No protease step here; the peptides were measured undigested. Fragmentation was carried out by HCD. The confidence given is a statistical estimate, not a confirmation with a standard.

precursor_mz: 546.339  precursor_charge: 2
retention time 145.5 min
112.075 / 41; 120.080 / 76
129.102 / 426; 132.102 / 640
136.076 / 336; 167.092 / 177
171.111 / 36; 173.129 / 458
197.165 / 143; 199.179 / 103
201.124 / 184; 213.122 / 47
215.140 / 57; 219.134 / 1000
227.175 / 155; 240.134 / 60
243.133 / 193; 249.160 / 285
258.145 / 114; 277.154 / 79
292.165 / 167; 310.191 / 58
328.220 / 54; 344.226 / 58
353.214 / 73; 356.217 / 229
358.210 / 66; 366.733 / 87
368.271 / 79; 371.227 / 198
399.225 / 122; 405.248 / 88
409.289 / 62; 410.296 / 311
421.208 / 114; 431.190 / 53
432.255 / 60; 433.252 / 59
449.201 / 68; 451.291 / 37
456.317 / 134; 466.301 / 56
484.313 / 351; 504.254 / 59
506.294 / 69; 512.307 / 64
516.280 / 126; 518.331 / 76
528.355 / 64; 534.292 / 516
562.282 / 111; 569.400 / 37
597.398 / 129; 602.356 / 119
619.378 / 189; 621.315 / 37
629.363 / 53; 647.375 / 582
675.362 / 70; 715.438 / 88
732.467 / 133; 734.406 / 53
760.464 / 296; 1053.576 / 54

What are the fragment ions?
  132.102 y1+
  219.134 y2+
  258.145 b2+
  371.227 b3+
  484.313 b4+
  597.398 b5+
  760.464 b6+
  201.124 y2-H2O+
  240.134 b2-H2O+
  353.214 b3-H2O+
  466.301 b4-H2O+
  456.317 a4+
  569.400 a5+
  732.467 a6+
  356.217 ELL internal
  136.076 imm. Y

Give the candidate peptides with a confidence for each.
#1 KELLLYLSL | 0.95

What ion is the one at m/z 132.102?
The peak at m/z 132.102 is y1+: the last residue (L), charge 1+.

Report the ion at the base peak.
m/z 219.134 represents y2+, namely the last 2 residues (SL), charge 1+.

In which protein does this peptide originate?
Alpha-1-syntrophin (SNTA1, Q13424), residues 319 to 327.

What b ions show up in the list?
b2, b3, b4, b5 and b6.